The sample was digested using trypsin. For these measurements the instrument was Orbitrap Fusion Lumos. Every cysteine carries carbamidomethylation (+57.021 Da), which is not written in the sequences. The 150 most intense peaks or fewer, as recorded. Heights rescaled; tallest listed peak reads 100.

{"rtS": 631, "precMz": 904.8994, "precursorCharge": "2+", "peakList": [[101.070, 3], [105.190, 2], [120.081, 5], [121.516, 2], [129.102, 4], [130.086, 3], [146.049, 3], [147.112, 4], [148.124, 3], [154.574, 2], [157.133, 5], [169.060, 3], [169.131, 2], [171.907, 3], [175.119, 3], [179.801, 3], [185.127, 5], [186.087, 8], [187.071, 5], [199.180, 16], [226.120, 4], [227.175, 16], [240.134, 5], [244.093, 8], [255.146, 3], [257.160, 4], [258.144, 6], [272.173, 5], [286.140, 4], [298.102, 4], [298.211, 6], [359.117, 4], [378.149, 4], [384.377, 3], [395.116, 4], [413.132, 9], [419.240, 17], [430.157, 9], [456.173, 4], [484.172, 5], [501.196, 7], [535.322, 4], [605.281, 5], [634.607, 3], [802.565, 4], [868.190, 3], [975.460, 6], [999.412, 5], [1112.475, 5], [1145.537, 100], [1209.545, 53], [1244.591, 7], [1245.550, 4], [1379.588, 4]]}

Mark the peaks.
* 175.119 = y1
* 272.173 = y2
* 419.240 = y3
* 999.412 = y8
* 1112.475 = y9
* 1209.545 = y10
* 605.281 = y10^2+
* 186.087 = b2
* 430.157 = b4
* 501.196 = b5
* 255.146 = y2-NH3
* 1145.537 = y10-CH4SO
* 169.060 = b2-NH3
* 298.102 = b3-NH3
* 413.132 = b4-NH3
* 484.172 = b5-NH3
* 286.140 = internal DAV
* 359.117 = internal NED
* 120.081 = imm F

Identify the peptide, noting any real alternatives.
ANEDAVPLCM(+15.99)SADFPR - 0.99

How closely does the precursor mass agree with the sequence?
m/z (calc) = 904.9007; error = -1.5 ppm.